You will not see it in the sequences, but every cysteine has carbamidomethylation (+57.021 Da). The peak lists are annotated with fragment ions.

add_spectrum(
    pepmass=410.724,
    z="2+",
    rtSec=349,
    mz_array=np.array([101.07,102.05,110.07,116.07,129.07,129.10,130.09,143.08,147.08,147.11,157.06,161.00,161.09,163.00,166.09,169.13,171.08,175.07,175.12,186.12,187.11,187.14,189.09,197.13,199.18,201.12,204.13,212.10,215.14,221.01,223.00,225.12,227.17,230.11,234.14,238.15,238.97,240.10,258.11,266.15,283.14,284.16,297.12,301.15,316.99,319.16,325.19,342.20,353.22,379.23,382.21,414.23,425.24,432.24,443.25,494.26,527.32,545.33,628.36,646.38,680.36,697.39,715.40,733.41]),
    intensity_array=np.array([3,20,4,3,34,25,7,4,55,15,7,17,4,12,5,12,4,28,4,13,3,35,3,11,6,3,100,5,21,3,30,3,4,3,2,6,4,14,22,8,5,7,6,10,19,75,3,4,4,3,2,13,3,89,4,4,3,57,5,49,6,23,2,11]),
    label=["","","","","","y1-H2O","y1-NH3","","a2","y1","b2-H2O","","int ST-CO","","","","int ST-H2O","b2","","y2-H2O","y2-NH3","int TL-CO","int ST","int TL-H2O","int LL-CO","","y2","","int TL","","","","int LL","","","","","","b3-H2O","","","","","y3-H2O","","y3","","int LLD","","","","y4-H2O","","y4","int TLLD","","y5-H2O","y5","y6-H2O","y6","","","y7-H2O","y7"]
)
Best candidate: SSTLLDGK
Reliability: 99%
Explained intensity: 70%
Backbone bonds with an ion: 7 of 7
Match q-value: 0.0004
Measured neutral mass: 819.433 Da
Stretches of unproven order: none

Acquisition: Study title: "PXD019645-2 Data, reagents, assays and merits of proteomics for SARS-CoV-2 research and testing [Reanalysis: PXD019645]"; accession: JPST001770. enzyme=trypsin. MS instrument: Orbitrap Fusion Lumos.